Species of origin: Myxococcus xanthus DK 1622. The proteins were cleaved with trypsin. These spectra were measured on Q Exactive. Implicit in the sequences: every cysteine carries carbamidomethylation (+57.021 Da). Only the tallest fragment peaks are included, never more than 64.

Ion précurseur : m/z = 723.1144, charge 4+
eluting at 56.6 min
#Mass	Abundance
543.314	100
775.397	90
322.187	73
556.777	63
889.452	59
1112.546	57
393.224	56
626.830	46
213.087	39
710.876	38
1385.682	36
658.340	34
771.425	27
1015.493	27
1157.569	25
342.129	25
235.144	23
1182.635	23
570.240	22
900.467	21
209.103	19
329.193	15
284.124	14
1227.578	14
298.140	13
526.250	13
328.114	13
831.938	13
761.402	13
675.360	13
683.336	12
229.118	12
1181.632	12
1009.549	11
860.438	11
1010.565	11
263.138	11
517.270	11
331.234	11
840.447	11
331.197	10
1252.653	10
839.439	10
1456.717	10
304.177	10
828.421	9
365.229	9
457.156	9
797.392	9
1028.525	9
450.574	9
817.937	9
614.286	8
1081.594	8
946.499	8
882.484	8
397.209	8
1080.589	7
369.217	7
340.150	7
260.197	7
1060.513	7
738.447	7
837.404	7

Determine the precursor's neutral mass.
The m/z less the proton mass (1.00728), all multiplied by 4, is 2888.428 Da.

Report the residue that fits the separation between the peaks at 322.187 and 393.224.
The difference is 71.037, which corresponds to alanine (A), residue mass 71.037.

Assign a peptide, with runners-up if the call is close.
ALHAPHVRPSGEPAEIDPDELDPDALK
How sure: confident
Next best: none close

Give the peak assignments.
- 209.103: int. HA
- 213.087: int. DP
- 229.118: int. ID
- 260.197: y2
- 284.124: int. GEP
- 298.140: int. EPA
- 304.177: b3-H2O
- 322.187: b3
- 328.114: int. DPD
- 331.234: y3
- 342.129: int. PDE
- 365.229: a4
- 393.224: b4
- 397.209: int. PDAL
- 450.574: b13³⁺
- 457.156: int. DPDE
- 517.270: b15³⁺
- 526.250: int. PAEID
- 543.314: y5
- 556.777: y10²⁺
- 570.240: int. PDELD
- 614.286: y11²⁺
- 626.830: b12²⁺
- 658.340: y6
- 675.360: b13²⁺
- 710.876: b14²⁺
- 771.425: y7
- 775.397: b15²⁺
- 831.938: b16²⁺
- 889.452: b17²⁺
- 900.467: y8
- 1015.493: y9
- 1112.546: y10
- 1227.578: y11
- 1252.653: b12